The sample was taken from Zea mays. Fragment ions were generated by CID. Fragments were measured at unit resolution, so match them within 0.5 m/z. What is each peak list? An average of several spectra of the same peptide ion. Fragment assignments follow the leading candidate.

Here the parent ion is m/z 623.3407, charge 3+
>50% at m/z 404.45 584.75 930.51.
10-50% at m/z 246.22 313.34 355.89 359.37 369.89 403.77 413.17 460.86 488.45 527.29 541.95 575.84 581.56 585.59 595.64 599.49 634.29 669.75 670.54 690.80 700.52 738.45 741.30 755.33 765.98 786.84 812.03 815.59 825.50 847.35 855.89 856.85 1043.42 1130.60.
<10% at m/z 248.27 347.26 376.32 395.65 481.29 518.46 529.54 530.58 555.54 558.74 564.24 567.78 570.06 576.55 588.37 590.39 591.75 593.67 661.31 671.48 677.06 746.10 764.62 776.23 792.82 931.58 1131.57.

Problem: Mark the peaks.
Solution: y2 = 246.22, b4^2 = 313.34, y3 = 359.37, b5^2 = 369.89, b6^2 = 413.17, b7-H2O^2 = 460.86, y4 = 488.45, b8-H2O^2 = 518.46, b8^2 = 527.29, b9-H2O^2 = 575.84, b9^2 = 584.75, b10^2 = 634.29, y12-H2O^2 = 670.54, b11^2 = 690.80, y6 = 700.52, b5 = 738.45, b12^2 = 755.33, b13^2 = 812.03, y7 = 815.59, b6 = 825.50, b14^2 = 847.35, y8 = 930.51, y8 iso1 = 931.58, y10 = 1130.60, y10 iso1 = 1131.57

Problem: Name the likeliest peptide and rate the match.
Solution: [TMT6plex]-HSGNISLDDVIEIAR
Confidence: 0.99

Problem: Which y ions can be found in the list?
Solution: y2, y3, y4, y6, y7, y8 and y10.

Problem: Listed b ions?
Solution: b4, b5, b6, b8, b9, b10, b11, b12, b13 and b14.

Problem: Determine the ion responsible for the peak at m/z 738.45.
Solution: Peak at m/z 738.45, assigned b5: the first 5 residues (HSGNI), charge 1+.